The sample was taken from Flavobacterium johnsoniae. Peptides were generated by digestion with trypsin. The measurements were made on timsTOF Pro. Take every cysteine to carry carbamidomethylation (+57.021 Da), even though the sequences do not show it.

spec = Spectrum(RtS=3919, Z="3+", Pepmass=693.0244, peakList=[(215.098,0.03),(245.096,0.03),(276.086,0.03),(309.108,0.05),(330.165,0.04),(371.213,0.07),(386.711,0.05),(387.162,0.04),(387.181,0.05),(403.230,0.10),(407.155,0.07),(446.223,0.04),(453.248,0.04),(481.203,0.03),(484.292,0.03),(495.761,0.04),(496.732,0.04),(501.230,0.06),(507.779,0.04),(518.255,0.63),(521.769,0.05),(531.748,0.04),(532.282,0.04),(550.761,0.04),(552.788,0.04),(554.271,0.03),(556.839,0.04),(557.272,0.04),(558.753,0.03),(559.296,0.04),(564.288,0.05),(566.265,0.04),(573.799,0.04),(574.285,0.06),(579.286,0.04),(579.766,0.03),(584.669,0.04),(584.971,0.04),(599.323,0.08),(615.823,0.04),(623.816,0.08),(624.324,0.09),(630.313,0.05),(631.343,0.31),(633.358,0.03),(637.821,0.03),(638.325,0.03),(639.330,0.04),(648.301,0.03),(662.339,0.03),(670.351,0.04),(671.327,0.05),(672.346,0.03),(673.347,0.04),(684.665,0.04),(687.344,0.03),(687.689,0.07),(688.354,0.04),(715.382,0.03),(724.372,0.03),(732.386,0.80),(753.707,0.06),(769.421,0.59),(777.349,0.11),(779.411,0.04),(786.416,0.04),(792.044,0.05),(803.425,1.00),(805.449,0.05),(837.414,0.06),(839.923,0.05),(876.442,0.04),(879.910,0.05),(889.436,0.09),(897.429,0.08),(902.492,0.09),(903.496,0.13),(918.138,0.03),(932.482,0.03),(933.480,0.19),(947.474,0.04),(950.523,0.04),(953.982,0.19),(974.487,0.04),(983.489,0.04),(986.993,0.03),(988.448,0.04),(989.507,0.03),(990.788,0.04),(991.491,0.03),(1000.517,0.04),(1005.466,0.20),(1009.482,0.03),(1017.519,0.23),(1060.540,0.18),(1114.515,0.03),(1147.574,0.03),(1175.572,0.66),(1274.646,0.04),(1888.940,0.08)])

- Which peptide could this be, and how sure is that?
  AVLDRDVYQDVATIDVER 0.99

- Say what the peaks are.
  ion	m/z
internal-TID	330.165
internal-DRD	387.162
y3+	403.230
internal-YQD	407.155
y4-NH3+	501.230
y4+	518.255
b9-H2O++	521.769
y10-H2O++	564.288
b10-H2O++	579.286
y5+	631.343
b11++	637.821
b11++ M+1	638.325
b6+	670.351
b12++	673.347
precursor-NH3+++	687.344
y6+	732.386
b7+	769.421
y7+	803.425
y14++	839.923
y15++	897.429
y8+	902.492
b8+	932.482
y16++	953.982
y9+	1017.519
b9+	1060.540
a10+	1147.574
b10+	1175.572
b11+	1274.646
y16-H2O+	1888.940